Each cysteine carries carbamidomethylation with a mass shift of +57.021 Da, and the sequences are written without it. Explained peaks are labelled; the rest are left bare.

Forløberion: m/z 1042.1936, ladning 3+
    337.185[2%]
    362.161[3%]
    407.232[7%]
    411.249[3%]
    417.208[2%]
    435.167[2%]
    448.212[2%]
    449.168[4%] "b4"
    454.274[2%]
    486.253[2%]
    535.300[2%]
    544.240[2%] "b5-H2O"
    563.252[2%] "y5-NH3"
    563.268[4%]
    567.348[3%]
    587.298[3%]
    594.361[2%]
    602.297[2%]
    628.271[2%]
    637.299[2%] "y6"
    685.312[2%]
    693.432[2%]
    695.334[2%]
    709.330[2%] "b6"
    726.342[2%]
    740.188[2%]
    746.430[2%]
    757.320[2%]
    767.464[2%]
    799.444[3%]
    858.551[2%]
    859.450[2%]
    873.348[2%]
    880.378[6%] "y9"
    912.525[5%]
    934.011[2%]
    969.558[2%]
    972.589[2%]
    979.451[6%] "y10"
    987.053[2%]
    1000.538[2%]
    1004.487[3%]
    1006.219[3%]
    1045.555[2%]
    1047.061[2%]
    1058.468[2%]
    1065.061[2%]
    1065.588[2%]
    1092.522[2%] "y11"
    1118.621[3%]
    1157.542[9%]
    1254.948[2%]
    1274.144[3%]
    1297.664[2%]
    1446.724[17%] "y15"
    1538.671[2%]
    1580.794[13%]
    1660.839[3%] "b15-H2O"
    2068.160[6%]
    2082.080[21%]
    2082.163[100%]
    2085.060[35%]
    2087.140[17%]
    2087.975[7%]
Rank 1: TTDMIFNYAVNPVLVPVGTIVAN(+0.98)GGTMSNK (unlikely)
Precursor neutral mass: 3123.559 Da

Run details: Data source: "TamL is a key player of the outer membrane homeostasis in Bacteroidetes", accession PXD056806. Species of origin: Flavobacterium johnsoniae. Enzyme: trypsin. The mass spectrometer used for acquisition was timsTOF Pro.